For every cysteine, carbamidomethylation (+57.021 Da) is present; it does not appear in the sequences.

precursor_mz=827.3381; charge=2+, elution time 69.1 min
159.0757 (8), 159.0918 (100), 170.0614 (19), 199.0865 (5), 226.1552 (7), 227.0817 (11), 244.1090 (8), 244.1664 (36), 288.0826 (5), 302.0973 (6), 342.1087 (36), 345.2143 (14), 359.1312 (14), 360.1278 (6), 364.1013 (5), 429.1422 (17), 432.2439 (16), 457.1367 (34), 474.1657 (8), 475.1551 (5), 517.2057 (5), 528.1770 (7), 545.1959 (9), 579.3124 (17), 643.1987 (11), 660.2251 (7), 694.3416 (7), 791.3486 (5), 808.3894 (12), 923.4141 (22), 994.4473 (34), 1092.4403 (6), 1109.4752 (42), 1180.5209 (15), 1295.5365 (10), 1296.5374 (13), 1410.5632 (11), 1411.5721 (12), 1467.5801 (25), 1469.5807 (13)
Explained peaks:
159.0918 imm W
226.1552 y2-H2O
244.1090 b2
244.1664 y2
288.0826 int. GDD
302.0973 int. DDA
345.2143 y3
359.1312 b3
432.2439 y4
474.1657 b4
517.2057 a5
545.1959 b5
579.3124 y5
660.2251 b6
694.3416 y6
791.3486 y7-NH3
808.3894 y7
923.4141 y8
994.4473 y9
1092.4403 y10-NH3
1109.4752 y10
1180.5209 y11
1295.5365 y12
1296.5374 y12 13C
1410.5632 y13
1411.5721 y13 13C
1467.5801 y14
Possible sequences: {"WGDDADADNDFSTPK": 0.99}
Mods: none
Monoisotopic mass: 1652.6591 Da
Explained intensity: 73%
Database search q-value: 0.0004
From protein: Metalloendopeptidase (BV898_00195, A0A1W0XF26)
Protein positions: 78-92
Protein's organism: Hypsibius exemplaris
Precursor neutral mass: 1652.662 Da
Residues whose order the peaks leave open: P14-K15

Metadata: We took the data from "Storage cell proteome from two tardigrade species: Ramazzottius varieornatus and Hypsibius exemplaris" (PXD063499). Species listed for the study: Ramazzottius varieornatus and Hypsibius exemplaris. The sample: material: storage cells; treatment: starved 48 h. For digestion, trypsin was used. Setup: Orbitrap Exploris 480, HCD.